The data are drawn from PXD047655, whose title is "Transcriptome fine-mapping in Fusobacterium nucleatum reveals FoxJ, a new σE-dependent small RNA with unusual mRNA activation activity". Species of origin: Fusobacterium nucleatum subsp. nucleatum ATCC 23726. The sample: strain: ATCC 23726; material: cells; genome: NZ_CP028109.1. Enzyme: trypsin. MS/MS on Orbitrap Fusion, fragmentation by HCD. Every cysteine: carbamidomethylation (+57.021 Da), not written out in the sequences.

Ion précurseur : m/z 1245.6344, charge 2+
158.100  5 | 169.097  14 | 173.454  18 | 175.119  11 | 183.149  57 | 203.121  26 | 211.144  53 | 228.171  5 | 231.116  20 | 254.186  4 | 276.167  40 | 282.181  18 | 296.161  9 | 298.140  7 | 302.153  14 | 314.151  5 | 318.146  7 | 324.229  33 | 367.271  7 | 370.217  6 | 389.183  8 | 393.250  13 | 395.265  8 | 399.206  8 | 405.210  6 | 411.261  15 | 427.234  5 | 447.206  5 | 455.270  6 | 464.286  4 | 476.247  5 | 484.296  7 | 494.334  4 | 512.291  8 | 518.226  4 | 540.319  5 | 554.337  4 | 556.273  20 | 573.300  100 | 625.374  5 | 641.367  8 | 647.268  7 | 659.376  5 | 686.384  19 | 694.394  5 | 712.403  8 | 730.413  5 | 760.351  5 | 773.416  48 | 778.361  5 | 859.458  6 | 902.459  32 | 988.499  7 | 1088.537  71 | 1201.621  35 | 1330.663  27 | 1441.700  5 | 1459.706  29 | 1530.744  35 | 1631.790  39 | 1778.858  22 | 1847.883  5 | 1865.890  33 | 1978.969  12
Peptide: MVAPILSFTAEEIWESLPAETR
Reliability: tentative
Alternatives: MVAPILSFTAEEIWESIPAETR [tentative]
Ions assigned (first sequence): 169.097 -> int AP, 175.119 -> y1+, 183.149 -> int PI-CO, 203.121 -> a2+, 211.144 -> int PI, 231.116 -> b2+, 276.167 -> y2+, 282.181 -> int API, 298.140 -> int PAE, 302.153 -> b3+, 324.229 -> int PIL, 395.265 -> int APIL, 399.206 -> b4+, 405.210 -> y3+, 411.261 -> int PILS, 476.247 -> y4+, 484.296 -> a5+, 512.291 -> b5+, 556.273 -> y5-NH3+, 573.300 -> y5+, 625.374 -> b6+, 659.376 -> int PILSFT, 686.384 -> y6+, 694.394 -> b7-H2O+, 712.403 -> b7+, 773.416 -> y7+, 902.459 -> y8+, 1088.537 -> y9+, 1201.621 -> y10+, 1330.663 -> y11+, 1441.700 -> y12-H2O+, 1459.706 -> y12+, 1530.744 -> y13+, 1631.790 -> y14+, 1778.858 -> y15+, 1847.883 -> y16-H2O+, 1865.890 -> y16+, 1978.969 -> y17+